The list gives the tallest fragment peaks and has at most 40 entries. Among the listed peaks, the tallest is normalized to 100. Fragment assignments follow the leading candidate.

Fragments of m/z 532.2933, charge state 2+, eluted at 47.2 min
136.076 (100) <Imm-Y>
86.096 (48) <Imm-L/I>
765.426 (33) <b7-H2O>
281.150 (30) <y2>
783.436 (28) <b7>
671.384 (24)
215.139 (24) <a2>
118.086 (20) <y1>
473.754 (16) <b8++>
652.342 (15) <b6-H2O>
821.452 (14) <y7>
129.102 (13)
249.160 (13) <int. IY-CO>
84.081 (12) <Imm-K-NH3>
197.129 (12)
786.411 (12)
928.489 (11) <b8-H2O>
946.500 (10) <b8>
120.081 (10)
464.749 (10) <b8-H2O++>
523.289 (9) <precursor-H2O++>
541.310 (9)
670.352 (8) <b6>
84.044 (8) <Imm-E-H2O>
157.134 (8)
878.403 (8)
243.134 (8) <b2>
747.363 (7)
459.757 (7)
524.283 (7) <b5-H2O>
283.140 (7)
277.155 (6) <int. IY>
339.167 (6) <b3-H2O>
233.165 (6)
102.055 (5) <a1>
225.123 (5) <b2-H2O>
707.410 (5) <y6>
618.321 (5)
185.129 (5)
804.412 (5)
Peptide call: ELNGKQIYV
Match confidence: 99%
Also possible: -
Theoretical neutral mass: 1062.5710 Da | Error: +1.0 ppm | Backbone bonds with an ion: 5 of 8 | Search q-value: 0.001 | Measured neutral mass: 1062.572 Da | Residues whose order the peaks leave open: E1-L2, G4-Q6

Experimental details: Source organism: Homo sapiens. Recorded for this sample: run type: fraction series; strain: SK-N-MC expressing HLA-A*02:01; material: cells; health: Ewing sarcoma; treatment: interferon gamma; dose: 100 IU/mL; time: 24 h; extract: HLA class I peptides (bb7.2 immunoprecipitation); fraction: 6. The peptides went into the measurement without being digested by a protease. MS2 spectra: HCD, acquired on Orbitrap Fusion.